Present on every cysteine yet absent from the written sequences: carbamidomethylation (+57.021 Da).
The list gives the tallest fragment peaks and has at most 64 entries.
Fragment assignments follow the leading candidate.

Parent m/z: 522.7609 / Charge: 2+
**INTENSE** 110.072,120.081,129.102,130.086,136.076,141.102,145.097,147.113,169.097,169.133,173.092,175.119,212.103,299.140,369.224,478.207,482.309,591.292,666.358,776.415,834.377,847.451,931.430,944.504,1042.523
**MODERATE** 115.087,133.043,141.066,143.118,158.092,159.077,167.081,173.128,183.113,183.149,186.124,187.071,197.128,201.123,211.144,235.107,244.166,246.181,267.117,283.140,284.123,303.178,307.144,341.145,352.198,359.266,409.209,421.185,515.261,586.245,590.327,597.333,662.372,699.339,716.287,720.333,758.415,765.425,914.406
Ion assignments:
129.102 → y1-H2O
130.086 → y1-NH3
133.043 → C(cam) immonium
147.113 → y1
183.149 → a2
211.144 → b2
307.144 → y2
341.145 → PNE internal
421.185 → y3
478.207 → y4
591.292 → y5
720.333 → y6
834.377 → y7
914.406 → y8-NH3
931.430 → y8
Likeliest peptide: LPNELGNCK
Est. probability: 0.99
Competing matches: none found
Modified residues: only the fixed ones; Chemical formula: C43H73N13O15S; Precursor error: +0.3 ppm; Explained intensity: 26%; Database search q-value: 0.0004; Neutral mass: 1043.507 Da; Order taken from the database: none

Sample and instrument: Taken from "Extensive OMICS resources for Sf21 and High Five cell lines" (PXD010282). Species listed for the study: Spodoptera frugiperda and Trichoplusia ni. Sample conditions: strain: Sf21; material: cells; extract: tryptic peptides, high pH reversed-phase prefractionated; method: MaxQuant Andromeda peak list, HCD FTMS. Digest: trypsin. Note that fragments of known charge are reported as if singly charged.